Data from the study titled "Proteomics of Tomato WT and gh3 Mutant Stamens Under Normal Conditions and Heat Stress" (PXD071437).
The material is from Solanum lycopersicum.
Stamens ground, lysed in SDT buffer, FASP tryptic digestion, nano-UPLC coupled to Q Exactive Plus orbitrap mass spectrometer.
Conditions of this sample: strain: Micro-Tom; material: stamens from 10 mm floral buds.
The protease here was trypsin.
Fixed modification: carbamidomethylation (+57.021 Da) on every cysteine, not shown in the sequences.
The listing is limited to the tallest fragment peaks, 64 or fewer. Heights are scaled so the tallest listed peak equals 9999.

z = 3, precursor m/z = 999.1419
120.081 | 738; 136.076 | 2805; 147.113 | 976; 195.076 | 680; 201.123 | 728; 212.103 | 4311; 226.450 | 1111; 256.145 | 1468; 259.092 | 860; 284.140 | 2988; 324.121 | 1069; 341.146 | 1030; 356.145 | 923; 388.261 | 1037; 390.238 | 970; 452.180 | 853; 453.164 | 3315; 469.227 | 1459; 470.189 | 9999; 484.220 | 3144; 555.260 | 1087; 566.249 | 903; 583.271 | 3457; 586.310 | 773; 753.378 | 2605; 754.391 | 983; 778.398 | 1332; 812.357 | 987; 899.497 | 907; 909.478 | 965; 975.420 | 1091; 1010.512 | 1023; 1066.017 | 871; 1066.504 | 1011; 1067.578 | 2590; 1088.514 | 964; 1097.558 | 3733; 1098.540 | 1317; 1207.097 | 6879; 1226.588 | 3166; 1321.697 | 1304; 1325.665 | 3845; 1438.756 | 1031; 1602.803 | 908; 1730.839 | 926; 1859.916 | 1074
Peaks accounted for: immonium F (120.081) | immonium Y (136.076) | y1+ (147.113) | b2-NH3+ (195.076) | b2+ (212.103) | int(PW-CO) (256.145) | int(EE) (259.092) | int(PW) (284.140) | b3-NH3+ (324.121) | b3+ (341.146) | int(PEE) (356.145) | y3+ (390.238) | b4-H2O+ (452.180) | b4-NH3+ (453.164) | int(PEEI) (469.227) | b4+ (470.189) | int(PWAE) (484.220) | int(PWAEA) (555.260) | b5-NH3+ (566.249) | b5+ (583.271) | y6+ (753.378) | y8+ (909.478) | y9+ (1010.512) | b9+ (1066.504) | y10+ (1097.558) | y22++ (1207.097) | y11+ (1226.588) | y12+ (1325.665) | y13+ (1438.756) | y15+ (1730.839)
Leading candidate: NPEEIPWAEAGAEYIVESTGVFTDKDK (0.99)
Modified residues: none | Molecular formula: C134H199N31O47 | Bonds covered: 15 of 26 | Protein match: Glyceraldehyde-3-phosphate dehydrogenase (LOC101255800, A0A3Q7HUQ3) | Taxon: Solanum lycopersicum | Order not fixed by the main ion series: N1-P2, P6-E9, A10-A12, E13-Y14, G20-V21, F22-D24, K25-D26